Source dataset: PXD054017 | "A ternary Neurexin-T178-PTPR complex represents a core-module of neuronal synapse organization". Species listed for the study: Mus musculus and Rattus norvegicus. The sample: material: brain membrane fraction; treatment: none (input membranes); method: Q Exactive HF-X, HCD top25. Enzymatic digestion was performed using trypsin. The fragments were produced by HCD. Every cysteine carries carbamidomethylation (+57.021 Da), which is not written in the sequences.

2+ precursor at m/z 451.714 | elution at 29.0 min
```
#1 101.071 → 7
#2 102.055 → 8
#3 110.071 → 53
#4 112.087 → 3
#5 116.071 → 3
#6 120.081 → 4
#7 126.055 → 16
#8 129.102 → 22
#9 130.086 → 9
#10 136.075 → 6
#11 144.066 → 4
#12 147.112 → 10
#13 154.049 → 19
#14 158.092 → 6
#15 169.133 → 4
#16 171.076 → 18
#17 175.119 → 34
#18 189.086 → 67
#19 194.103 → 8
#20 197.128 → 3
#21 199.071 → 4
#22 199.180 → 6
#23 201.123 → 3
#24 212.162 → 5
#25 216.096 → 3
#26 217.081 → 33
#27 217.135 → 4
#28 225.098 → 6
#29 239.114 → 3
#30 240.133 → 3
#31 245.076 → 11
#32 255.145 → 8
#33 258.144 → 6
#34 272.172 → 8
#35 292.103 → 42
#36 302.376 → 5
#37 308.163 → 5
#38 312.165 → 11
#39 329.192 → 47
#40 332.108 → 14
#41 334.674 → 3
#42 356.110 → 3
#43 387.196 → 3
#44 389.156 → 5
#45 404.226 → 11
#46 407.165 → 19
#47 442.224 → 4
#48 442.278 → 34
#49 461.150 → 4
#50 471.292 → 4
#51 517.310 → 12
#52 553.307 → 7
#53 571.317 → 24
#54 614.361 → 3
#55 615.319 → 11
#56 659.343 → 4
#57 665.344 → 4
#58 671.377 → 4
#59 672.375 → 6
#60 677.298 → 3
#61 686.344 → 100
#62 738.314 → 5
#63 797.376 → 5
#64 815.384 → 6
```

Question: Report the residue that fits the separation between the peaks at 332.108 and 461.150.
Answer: Gap: 129.042 | Match: glutamate (E) | Residue mass: 129.043

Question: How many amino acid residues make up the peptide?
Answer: Number of residues: 8.

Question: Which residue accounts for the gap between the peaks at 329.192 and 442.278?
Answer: With a residue mass of 113.084, leucine or isoleucine (L/I) matches the gap of 113.086.

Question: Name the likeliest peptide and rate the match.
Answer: SEDELGPR
Probability: 0.99
Next best: nothing close

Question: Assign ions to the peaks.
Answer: 175.12 y1, 272.17 y2, 329.19 y3, 442.28 y4, 571.32 y5, 686.34 y6, 815.38 y7, 217.08 b2, 332.11 b3, 461.15 b4, 158.09 y1-NH3, 255.15 y2-NH3, 312.17 y3-NH3, 553.31 y5-H2O, 334.67 y6-H2O 2+, 797.38 y7-H2O, 199.07 b2-H2O, 189.09 a2, 245.08 int. ED, 102.06 immonium E, 112.09 immonium R-NH3

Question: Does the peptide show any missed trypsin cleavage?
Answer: No missed cleavages.

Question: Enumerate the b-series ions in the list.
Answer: b2, b3 and b4.

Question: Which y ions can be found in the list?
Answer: y1, y2, y3, y4, y5, y6 and y7.